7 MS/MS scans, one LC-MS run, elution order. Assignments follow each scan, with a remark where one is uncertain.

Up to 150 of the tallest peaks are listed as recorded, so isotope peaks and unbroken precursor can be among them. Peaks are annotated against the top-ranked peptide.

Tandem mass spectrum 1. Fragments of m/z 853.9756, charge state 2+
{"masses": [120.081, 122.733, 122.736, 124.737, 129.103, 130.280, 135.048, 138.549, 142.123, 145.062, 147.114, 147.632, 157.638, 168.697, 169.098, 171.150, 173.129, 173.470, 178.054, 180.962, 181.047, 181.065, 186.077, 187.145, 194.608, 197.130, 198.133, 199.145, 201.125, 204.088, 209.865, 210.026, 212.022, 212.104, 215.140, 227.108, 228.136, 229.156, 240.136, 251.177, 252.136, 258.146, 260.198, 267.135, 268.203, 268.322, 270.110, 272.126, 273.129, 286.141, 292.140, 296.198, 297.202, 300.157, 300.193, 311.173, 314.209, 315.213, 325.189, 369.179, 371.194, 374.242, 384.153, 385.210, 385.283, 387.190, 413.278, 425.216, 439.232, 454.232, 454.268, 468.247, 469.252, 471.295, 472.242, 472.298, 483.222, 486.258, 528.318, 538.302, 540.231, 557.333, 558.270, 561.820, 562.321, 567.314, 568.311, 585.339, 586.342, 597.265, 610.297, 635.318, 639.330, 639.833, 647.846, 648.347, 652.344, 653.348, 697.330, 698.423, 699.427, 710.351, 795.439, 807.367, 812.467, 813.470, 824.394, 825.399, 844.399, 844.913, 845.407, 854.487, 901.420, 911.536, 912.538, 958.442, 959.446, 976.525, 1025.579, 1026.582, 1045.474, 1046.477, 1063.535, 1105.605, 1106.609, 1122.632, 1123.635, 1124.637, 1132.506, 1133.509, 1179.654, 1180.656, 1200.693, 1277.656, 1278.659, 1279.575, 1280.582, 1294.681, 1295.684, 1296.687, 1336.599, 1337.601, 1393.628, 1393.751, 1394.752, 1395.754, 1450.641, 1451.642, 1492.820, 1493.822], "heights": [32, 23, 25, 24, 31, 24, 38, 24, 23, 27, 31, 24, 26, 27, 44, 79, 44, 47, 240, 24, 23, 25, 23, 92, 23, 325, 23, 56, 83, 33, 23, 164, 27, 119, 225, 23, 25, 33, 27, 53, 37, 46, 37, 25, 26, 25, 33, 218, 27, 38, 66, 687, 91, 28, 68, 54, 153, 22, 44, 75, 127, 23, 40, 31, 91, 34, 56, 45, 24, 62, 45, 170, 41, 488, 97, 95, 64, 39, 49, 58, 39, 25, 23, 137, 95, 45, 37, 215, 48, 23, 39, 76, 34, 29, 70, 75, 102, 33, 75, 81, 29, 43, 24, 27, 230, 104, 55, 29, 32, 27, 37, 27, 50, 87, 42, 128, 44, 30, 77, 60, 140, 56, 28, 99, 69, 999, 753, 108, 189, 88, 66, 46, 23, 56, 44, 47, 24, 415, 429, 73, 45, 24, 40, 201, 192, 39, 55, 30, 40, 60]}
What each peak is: [(296.198, "b3-H2O+"), (471.295, "y4+"), (1295.684, "y11+ iso1"), (1294.681, "y11+"), (197.130, "b2-H2O+"), (812.467, "y7+"), (215.140, "b2+"), (272.126, "internal VD[+57.0215]"), (585.339, "y5+"), (1393.751, "y12+"), (1394.752, "y12+ iso1"), (468.247, "internal VVD[+57.0215]P"), (314.209, "b3+"), (561.820, "y10++"), (371.194, "internal VVD[+57.0215]"), (212.104, "internal PN"), (813.470, "y7+ iso1"), (652.344, "internal PNVNLN"), (472.242, "internal TVVD[+57.0215]"), (472.298, "y4+ iso1"), (562.321, "y10++ iso1"), (187.145, "a2+"), (297.202, "b3-H2O+ iso1"), (385.283, "a4+"), (911.536, "y8+"), (201.125, "internal TV"), (698.423, "y6+"), (171.150, "internal VV-CO"), (1025.579, "y9+"), (369.179, "internal VD[+57.0215]P"), (648.347, "y11++ iso1"), (1296.687, "y11+ iso2"), (647.846, "y11++"), (300.193, "internal TVV"), (483.222, "internal VD[+57.0215]PN"), (1026.582, "y9+ iso1"), (1493.822, "y13+ iso1"), (538.302, "internal PNVNL"), (1277.656, "y11-NH3+"), (413.278, "b4+"), (199.145, "internal VV"), (311.173, "internal PNV"), (586.342, "y5+ iso1"), (454.268, "y4-NH3+"), (567.314, "b5-H2O+"), (425.216, "internal PNVN"), (1278.659, "y11-NH3+ iso1"), (173.129, "internal TV-CO"), (325.189, "internal LNP"), (912.538, "y8+ iso1"), (469.252, "internal VVD[+57.0215]P iso1"), (1492.820, "y13+"), (384.153, "internal D[+57.0215]PN"), (1395.754, "y12+ iso2"), (260.198, "y2+"), (639.330, "y11-NH3++"), (653.348, "internal PNVNLN iso1"), (270.110, "internal D[+57.0215]P"), (147.114, "y1+"), (129.103, "y1-H2O+"), (639.833, "y11-NH3++ iso1"), (699.427, "y6+ iso1"), (273.129, "internal VD[+57.0215] iso1"), (228.136, "internal NL"), (795.439, "y7-NH3+"), (439.232, "internal NLNP"), (374.242, "y3+"), (198.133, "b2-H2O+ iso1"), (315.213, "b3+ iso1")]
Likeliest peptide: ITVVD[+57.0215]PNVNLNPNLK - 75%

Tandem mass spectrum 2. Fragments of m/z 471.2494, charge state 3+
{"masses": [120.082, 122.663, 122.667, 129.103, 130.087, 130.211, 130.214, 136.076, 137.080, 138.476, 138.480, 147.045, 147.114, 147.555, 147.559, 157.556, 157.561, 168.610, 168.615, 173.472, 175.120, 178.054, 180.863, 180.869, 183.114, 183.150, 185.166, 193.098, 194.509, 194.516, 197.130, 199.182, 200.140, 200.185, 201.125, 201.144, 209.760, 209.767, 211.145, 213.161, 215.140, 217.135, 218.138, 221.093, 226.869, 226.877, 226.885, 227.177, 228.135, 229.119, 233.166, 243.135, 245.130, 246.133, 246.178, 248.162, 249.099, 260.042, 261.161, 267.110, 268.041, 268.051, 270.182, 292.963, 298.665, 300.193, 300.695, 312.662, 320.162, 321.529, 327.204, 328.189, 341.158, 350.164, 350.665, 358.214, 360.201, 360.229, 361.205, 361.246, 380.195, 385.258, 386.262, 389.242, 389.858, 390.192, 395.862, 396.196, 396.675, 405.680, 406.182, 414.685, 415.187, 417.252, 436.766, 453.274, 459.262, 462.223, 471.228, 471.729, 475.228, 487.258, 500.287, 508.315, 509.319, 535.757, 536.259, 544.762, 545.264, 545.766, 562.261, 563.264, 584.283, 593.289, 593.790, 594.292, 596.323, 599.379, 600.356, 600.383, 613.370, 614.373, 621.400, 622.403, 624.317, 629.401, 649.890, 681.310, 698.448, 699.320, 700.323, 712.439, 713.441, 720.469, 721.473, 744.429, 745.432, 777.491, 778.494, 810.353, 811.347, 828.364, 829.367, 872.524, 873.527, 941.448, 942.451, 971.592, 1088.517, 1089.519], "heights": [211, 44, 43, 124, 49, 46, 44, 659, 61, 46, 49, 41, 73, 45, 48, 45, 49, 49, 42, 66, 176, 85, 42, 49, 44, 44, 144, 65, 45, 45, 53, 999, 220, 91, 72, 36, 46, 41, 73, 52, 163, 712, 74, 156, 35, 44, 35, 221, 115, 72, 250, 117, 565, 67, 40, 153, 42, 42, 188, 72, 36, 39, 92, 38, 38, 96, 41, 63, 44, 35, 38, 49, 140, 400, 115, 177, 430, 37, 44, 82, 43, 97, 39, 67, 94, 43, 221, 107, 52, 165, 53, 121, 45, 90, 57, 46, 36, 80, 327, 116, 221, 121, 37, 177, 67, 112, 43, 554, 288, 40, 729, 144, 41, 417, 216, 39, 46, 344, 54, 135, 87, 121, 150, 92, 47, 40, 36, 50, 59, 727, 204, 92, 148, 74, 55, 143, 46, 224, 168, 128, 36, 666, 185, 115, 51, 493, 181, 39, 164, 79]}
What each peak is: [(199.182, "a2+"), (562.261, "y5+"), (699.320, "y6+"), (217.135, "internal PF-CO"), (828.364, "y7+"), (245.130, "internal PF"), (544.762, "y9++"), (941.448, "y8+"), (360.201, "y3+"), (593.289, "y10++"), (350.164, "y6++"), (545.264, "y9++ iso1"), (233.166, "internal FL-CO"), (227.177, "b2+"), (475.228, "y4+"), (395.862, "y10+++"), (593.790, "y10++ iso1"), (120.082, "F immonium"), (700.323, "y6+ iso1"), (261.161, "internal FL"), (829.367, "y7+ iso1"), (942.451, "y8+ iso1"), (358.214, "internal IPF"), (175.120, "y1+"), (405.680, "y7-H2O++"), (1088.517, "y9+"), (215.140, "internal LE-CO"), (563.264, "y5+ iso1"), (341.158, "y6-H2O++"), (810.353, "y7-H2O+"), (414.685, "y7++"), (487.258, "internal PFLE"), (243.135, "internal LE"), (350.665, "y6++ iso1"), (535.757, "y9-H2O++"), (396.196, "y10+++ iso1"), (200.185, "a2+ iso1"), (462.223, "y8-H2O++"), (1089.519, "y9+ iso1"), (218.138, "internal PF-CO iso1"), (211.145, "internal IP"), (267.110, "internal EH"), (246.133, "internal PF iso1"), (406.182, "y7-H2O++ iso1"), (681.310, "y6-H2O+"), (624.317, "internal PFLEH"), (415.187, "y7++ iso1"), (361.205, "y3+ iso1"), (183.150, "internal IP-CO"), (380.195, "internal LEH"), (536.259, "y9-H2O++ iso1"), (249.099, "internal EH-H2O"), (584.283, "y10-H2O++"), (545.766, "y9++ iso2"), (594.292, "y10++ iso2")]
Likeliest peptide: LIPFLEHSDANR - 99%

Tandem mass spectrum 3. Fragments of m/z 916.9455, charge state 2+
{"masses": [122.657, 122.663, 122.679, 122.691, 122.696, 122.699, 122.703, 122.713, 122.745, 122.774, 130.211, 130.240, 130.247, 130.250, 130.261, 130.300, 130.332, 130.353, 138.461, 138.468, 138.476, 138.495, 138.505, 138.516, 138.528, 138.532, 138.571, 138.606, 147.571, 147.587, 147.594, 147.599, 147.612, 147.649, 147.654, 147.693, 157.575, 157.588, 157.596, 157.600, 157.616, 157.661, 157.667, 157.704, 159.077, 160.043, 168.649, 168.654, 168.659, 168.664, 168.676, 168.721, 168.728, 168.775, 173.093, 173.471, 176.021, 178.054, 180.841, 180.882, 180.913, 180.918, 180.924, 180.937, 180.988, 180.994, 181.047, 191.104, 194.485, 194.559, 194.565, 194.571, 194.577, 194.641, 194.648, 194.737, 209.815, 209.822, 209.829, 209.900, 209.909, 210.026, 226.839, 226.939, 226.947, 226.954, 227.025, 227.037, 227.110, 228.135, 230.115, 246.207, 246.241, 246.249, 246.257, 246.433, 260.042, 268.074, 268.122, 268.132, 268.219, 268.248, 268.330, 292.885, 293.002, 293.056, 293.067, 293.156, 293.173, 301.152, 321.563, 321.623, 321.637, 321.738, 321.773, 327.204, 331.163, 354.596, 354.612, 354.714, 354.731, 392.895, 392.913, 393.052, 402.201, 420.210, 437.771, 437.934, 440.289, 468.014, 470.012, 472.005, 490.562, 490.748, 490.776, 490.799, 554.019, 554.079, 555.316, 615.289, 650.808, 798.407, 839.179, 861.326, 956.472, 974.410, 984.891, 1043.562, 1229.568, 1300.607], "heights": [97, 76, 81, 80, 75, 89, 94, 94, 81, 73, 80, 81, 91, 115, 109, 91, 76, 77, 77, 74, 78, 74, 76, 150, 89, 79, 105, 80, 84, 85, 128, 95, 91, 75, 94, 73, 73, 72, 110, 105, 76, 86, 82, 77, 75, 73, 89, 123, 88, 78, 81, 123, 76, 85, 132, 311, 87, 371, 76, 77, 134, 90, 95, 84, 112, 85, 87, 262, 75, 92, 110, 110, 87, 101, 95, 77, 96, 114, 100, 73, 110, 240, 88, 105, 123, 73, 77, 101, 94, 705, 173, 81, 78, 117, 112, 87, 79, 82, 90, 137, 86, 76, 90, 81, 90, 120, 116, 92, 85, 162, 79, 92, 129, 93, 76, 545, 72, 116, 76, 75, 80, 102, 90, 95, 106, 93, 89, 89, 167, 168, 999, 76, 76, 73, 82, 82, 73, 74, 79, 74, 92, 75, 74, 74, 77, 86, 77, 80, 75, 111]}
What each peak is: [(228.135, "b2+"), (327.204, "b3+"), (191.104, "y2+"), (440.289, "b4+"), (301.152, "y4-H2O+"), (173.093, "y2-H2O+"), (1300.607, "b13+"), (402.201, "y5-H2O+"), (420.210, "y5+"), (555.316, "b5+"), (956.472, "b9+"), (798.407, "b7+"), (1229.568, "b12+")]
Likeliest peptide: VQVIDQDSATGDALTGATA - 85%

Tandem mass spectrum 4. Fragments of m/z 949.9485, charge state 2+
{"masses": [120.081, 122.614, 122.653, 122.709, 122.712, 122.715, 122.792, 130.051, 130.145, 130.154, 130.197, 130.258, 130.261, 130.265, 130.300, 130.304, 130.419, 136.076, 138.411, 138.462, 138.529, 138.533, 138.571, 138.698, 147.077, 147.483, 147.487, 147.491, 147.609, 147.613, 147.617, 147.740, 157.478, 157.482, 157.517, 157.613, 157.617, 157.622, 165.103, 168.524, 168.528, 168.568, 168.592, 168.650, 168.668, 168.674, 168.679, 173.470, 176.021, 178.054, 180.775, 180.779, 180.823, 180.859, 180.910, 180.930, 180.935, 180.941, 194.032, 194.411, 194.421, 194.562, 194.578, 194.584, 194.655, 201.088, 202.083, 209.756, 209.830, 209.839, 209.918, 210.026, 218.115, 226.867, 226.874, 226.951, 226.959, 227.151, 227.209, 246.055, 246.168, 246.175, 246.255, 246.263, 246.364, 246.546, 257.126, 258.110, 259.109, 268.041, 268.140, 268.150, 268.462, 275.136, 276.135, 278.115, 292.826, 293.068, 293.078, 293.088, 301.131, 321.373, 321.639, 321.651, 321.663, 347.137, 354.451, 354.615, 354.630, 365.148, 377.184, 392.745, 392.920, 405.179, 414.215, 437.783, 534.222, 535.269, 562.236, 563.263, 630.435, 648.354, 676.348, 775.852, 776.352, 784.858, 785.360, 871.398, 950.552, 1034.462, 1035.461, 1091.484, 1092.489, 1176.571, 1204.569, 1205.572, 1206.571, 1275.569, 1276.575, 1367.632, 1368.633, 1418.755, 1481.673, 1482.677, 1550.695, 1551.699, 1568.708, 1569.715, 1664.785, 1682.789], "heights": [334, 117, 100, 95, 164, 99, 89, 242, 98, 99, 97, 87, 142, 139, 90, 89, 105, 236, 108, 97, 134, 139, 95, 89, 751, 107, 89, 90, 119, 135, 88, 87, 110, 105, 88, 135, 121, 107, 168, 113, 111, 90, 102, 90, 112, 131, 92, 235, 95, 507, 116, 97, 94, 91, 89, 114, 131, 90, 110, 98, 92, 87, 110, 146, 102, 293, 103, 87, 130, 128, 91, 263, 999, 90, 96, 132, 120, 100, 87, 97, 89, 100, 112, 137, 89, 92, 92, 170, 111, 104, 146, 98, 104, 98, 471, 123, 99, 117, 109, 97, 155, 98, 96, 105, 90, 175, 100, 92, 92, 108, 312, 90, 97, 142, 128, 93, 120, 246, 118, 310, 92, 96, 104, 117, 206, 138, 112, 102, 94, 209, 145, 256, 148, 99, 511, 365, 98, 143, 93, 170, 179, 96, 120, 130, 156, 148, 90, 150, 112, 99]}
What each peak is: [(218.115, "y2+"), (147.077, "y1+"), (1204.569, "b10+"), (276.135, "b2+"), (1205.572, "b10+ iso1"), (120.081, "F immonium"), (377.184, "a3+"), (201.088, "y2-NH3+"), (1091.484, "b9+"), (130.051, "y1-NH3+"), (136.076, "Y immonium"), (1034.462, "b8+"), (776.352, "b13-NH3++"), (1368.633, "b11+ iso1"), (347.137, "internal YNS-H2O"), (1367.632, "b11+"), (1550.695, "b13-H2O+"), (1569.715, "b13+ iso1"), (1092.489, "b9+ iso1"), (1551.699, "b13-H2O+ iso1"), (1035.461, "b8+ iso1"), (405.179, "b3+"), (784.858, "b13++"), (1482.677, "b12+ iso1"), (1481.673, "b12+"), (534.222, "b4+"), (775.852, "b13-H2O++"), (785.360, "b13++ iso1"), (259.109, "b2-NH3+"), (365.148, "internal YNS"), (871.398, "b7+"), (1176.571, "a10+"), (1206.571, "b10+ iso2"), (1568.708, "b13+")]
Likeliest peptide: FQEEISHYGIYNSIAQ - 99%

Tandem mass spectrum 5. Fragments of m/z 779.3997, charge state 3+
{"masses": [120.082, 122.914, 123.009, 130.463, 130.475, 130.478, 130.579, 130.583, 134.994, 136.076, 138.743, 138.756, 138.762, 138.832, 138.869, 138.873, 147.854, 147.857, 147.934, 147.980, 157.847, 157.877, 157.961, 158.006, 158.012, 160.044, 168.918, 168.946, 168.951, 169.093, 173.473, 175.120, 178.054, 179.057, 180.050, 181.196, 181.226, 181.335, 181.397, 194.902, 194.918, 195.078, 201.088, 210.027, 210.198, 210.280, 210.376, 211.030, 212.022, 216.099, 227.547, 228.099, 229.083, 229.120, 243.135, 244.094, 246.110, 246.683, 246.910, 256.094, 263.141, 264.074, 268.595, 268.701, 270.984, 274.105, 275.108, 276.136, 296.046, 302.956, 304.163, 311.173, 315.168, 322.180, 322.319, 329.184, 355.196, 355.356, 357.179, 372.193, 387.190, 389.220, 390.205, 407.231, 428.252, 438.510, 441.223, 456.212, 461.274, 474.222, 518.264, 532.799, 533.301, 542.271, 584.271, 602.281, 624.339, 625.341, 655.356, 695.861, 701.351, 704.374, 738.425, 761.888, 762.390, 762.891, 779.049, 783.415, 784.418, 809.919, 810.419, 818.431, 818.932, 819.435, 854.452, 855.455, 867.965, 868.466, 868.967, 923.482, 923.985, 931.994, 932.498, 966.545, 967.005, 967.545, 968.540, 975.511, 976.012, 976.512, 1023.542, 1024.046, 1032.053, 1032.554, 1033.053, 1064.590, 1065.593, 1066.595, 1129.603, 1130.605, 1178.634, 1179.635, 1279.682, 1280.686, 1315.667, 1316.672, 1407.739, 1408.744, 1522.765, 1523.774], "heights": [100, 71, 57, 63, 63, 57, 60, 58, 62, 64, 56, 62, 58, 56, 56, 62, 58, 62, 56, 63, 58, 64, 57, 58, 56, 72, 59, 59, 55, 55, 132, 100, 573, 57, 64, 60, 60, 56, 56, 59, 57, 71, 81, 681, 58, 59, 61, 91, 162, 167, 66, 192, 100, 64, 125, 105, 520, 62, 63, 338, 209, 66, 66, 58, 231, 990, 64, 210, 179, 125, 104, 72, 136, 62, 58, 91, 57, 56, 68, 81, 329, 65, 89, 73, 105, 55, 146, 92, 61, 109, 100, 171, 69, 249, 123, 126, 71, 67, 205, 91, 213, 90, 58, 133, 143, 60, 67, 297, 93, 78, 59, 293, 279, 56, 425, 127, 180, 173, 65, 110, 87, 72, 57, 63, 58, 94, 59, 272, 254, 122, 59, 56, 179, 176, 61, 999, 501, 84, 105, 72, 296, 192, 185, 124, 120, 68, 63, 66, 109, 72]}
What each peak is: [(1064.590, "y9+"), (274.105, "b2+"), (246.110, "a2+"), (1065.593, "y9+ iso1"), (854.452, "y7+"), (256.094, "b2-H2O+"), (387.190, "b3+"), (783.415, "y6+"), (1178.634, "y10+"), (818.431, "y14++"), (818.932, "y14++ iso1"), (975.511, "y17++"), (976.012, "y17++ iso1"), (542.271, "y4+"), (701.351, "b6+"), (655.356, "y5+"), (1179.635, "y10+ iso1"), (1279.682, "y11+"), (867.965, "y15++"), (1032.053, "y18++"), (1032.554, "y18++ iso1"), (868.466, "y15++ iso1"), (532.799, "y9++"), (216.099, "internal SQ"), (441.223, "y3+"), (762.390, "y13++ iso1"), (315.168, "internal SQV"), (761.888, "y13++"), (855.455, "y7+ iso1"), (602.281, "b5+"), (243.135, "internal EL"), (1280.686, "y11+ iso1"), (584.271, "b5-H2O+"), (976.512, "y17++ iso2"), (923.482, "y16-NH3++"), (474.222, "b4+"), (1522.765, "y13+"), (428.252, "internal LSQV"), (244.094, "internal DQ"), (304.163, "y2+"), (175.120, "y1+"), (967.545, "y8+"), (784.418, "y6+ iso1"), (456.212, "b4-H2O+"), (329.184, "internal LSQ"), (695.861, "y12-NH3++"), (704.374, "y12++"), (923.985, "y16-NH3++ iso1"), (1066.595, "y9+ iso2"), (809.919, "y14-NH3++"), (931.994, "y16++"), (311.173, "internal LSQ-H2O"), (1523.774, "y13+ iso1"), (533.301, "y9++ iso1"), (357.179, "internal LDQ"), (1408.744, "y12+ iso1"), (868.967, "y15++ iso2"), (229.120, "internal LD"), (275.108, "b2+ iso1"), (1407.739, "y12+"), (1033.053, "y18++ iso2"), (762.891, "y13++ iso2"), (810.419, "y14-NH3++ iso1"), (1023.542, "y18-NH3++"), (967.005, "y17-NH3++"), (932.498, "y16++ iso1"), (1024.046, "y18-NH3++ iso1"), (819.435, "y14++ iso2")]
Likeliest peptide: [+57.0215]-SELSQVLDQTNPLAQLTHER - 75%

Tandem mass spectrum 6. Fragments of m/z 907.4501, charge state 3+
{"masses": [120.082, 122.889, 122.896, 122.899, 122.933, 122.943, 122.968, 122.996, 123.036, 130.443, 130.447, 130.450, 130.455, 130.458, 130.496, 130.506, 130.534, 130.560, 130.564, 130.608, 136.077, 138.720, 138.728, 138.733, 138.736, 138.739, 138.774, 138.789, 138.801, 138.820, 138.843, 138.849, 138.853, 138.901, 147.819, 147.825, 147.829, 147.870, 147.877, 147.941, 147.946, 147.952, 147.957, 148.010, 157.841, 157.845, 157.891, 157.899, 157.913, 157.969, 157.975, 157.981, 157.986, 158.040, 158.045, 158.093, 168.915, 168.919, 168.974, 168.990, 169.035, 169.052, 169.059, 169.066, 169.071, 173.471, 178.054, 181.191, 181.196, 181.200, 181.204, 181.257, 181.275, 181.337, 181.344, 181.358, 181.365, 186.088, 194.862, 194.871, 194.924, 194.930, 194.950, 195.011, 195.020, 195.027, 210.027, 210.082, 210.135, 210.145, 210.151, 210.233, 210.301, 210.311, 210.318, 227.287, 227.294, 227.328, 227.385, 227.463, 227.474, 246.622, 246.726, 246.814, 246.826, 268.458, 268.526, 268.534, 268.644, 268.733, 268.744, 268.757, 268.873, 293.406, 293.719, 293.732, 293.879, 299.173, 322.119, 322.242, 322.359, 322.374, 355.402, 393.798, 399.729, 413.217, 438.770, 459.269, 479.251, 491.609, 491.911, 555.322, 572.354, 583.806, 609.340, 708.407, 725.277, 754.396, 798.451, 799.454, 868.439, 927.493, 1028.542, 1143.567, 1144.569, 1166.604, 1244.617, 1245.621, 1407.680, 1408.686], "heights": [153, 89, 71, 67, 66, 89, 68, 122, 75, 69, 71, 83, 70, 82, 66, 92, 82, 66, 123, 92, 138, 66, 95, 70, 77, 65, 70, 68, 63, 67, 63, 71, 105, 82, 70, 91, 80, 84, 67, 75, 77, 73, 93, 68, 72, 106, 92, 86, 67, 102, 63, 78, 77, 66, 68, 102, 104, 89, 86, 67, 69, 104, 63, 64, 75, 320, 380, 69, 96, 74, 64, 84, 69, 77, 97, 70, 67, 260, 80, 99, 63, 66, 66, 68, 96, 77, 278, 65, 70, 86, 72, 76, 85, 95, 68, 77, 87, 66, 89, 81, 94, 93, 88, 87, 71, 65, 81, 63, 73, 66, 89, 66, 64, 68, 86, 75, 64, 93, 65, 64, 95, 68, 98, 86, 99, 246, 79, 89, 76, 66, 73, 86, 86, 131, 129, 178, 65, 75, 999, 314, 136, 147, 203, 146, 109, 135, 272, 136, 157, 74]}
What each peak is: [(798.451, "y7+"), (799.454, "y7+ iso1"), (1244.617, "y11+"), (186.088, "b2+"), (413.217, "b4+"), (1028.542, "y9+"), (708.407, "b7+"), (1407.680, "y12+"), (120.082, "F immonium"), (927.493, "y8+"), (1143.567, "y10+"), (136.077, "Y immonium"), (1245.621, "y11+ iso1"), (868.439, "b8+"), (1166.604, "b11+"), (609.340, "b6+"), (1144.569, "y10+ iso1"), (158.093, "a2+"), (399.729, "y7++"), (299.173, "b3+"), (459.269, "y4+"), (555.322, "y5-NH3+"), (572.354, "y5+"), (1408.686, "y12+ iso1")]
Likeliest peptide: [+57.0215]-AGINPVVC[+57.0215]INAFYTDTEPEINAVR - 75%

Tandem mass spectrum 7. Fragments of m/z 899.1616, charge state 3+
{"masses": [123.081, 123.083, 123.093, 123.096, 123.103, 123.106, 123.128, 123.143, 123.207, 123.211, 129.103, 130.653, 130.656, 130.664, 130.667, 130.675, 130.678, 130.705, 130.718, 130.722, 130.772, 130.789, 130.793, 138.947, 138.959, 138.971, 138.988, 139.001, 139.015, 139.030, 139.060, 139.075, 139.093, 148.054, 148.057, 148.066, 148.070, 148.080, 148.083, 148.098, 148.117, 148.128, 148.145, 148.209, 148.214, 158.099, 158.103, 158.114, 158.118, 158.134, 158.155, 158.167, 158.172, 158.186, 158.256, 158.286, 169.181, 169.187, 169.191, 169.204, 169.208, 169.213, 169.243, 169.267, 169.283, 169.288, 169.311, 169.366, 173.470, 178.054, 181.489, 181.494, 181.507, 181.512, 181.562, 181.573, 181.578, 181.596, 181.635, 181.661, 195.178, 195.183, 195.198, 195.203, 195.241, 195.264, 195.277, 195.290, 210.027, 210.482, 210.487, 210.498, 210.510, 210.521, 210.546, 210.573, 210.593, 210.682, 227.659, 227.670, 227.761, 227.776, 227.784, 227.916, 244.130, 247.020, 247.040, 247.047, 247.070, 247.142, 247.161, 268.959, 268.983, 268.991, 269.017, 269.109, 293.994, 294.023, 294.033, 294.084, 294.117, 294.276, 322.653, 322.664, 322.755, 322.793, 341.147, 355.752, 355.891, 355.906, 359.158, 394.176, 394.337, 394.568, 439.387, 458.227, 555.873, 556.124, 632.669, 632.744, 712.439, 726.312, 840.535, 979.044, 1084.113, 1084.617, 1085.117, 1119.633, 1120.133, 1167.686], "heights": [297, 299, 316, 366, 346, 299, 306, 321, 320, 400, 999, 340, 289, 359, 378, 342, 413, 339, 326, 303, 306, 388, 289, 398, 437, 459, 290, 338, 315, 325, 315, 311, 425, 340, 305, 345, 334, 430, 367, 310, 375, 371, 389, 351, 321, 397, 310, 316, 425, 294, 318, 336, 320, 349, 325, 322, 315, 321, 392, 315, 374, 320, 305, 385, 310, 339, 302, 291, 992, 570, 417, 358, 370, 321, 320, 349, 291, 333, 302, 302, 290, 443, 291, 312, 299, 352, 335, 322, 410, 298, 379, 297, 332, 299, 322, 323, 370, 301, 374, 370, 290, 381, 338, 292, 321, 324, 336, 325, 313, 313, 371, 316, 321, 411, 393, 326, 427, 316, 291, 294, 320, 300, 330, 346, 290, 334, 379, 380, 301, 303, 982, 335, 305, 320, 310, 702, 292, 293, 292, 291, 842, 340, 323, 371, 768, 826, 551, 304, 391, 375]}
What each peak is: [(129.103, "a1+"), (359.158, "b3+"), (712.439, "y6+"), (1084.617, "y19++ iso1"), (1084.113, "y19++"), (458.227, "b4+"), (1085.117, "y19++ iso2"), (1120.133, "y20++ iso1"), (341.147, "b3-H2O+"), (1167.686, "y10+"), (979.044, "y17++"), (840.535, "y7+"), (244.130, "b2+"), (1119.633, "y20++")]
Likeliest peptide: [+57.0215]-VSDVAPIELFETAVNNVKPLVEVR - 40%

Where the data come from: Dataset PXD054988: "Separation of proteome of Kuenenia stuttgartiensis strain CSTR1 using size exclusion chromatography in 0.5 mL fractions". Biological source: Candidatus Kuenenia stuttgartensis. Recorded for this sample: run type: fraction series; strain: CSTR1; material: cell extract; extract: size exclusion fraction F4 (0.5 mL); fraction: F4. Digest: trypsin. Instrument: Orbitrap Fusion; fragmentation: HCD.